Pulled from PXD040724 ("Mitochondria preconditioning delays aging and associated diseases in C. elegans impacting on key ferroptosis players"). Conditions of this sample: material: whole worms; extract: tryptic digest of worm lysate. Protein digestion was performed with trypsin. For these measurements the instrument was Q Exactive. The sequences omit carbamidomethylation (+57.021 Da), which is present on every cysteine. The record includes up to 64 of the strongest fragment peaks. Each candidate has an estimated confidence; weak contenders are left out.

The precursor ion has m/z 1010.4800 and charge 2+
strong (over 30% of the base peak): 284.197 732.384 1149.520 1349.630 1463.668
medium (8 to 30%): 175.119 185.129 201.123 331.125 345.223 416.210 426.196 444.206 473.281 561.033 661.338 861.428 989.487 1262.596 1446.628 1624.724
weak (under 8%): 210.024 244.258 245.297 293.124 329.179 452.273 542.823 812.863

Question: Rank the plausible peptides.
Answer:
1. ISGADINSICQEAGMQAVR, 0.99

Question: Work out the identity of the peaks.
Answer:
1149.520 y10
1463.668 y13
1349.630 y12
732.384 y7
444.206 b5
1262.596 y11
989.487 y9
661.338 y6
175.119 y1
426.196 b5-H2O
331.125 internal SGAD
861.428 y8
473.281 y4
345.223 y3
1446.628 y13-NH3
416.210 a5
201.123 b2
329.179 b4

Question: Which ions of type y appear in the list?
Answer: y1, y3, y4, y6, y7, y8, y9, y10, y11, y12 and y13.

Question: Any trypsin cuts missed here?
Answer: No.

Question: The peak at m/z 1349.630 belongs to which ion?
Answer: The ion at m/z 1349.630 is y12, corresponding to the last 12 residues (SICQEAGMQAVR), charge 1+.